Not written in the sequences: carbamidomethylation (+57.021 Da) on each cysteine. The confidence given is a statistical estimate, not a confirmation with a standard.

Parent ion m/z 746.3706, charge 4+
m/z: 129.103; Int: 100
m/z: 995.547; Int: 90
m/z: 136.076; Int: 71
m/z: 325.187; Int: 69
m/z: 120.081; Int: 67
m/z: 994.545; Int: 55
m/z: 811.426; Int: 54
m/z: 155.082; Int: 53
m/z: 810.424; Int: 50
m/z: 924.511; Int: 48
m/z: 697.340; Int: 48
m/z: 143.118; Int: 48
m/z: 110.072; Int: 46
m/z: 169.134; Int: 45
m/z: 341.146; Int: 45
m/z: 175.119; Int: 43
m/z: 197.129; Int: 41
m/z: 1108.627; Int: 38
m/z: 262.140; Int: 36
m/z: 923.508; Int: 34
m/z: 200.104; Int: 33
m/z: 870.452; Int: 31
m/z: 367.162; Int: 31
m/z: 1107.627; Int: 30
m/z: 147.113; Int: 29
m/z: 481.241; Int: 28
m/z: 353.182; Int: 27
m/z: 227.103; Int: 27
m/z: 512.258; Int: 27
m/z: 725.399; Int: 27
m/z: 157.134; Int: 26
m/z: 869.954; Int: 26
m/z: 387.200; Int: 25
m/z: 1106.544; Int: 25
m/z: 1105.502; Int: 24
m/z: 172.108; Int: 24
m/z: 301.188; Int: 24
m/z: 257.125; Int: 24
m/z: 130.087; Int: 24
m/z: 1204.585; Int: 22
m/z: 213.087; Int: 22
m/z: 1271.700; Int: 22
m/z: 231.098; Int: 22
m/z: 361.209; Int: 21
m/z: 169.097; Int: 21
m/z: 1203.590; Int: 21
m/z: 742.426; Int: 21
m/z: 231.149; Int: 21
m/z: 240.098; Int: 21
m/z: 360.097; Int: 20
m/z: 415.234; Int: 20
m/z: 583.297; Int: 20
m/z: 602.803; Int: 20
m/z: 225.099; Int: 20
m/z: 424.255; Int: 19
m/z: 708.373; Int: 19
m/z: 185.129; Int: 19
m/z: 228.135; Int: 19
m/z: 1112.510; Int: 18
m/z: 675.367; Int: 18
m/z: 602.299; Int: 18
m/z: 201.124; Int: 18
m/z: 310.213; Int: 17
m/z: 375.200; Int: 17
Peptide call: (+43.01)-KFPVLNPATEEVICHVEEGDKADVDK
Estimated probability: 30%
Not ruled out: K(+43.01)FPVLNPATEEVICHVEEGDKADVDK (10%)
Same sequence; the site is what is uncertain.
Observed mass: 2981.453 Da
Explained peaks (top candidate):
  110.072 imm(H)
  120.081 imm(F)
  129.103 y1-H2O
  130.087 y1-NH3
  147.113 y1
  172.108 b1
  200.104 b3-NH3++
  262.140 y2
  310.213 int(PVL)
  325.187 int(LNP)
  361.209 y3
  424.255 int(PVLN)
  675.367 y6
  725.399 b6-NH3
  742.426 b6
  994.545 b9-NH3
  1105.502 y10
  1112.510 y20-NH3++

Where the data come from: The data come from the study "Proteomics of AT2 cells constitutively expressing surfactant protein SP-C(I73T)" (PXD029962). The sample originates from Mus musculus. Sample details: strain: C57BL/6J; material: isolated lung alveolar type 2 cells; genotype: wild type (WT/CreERT). Digestion enzyme: trypsin. Mass spectrometer Q Exactive HF, fragmentation HCD.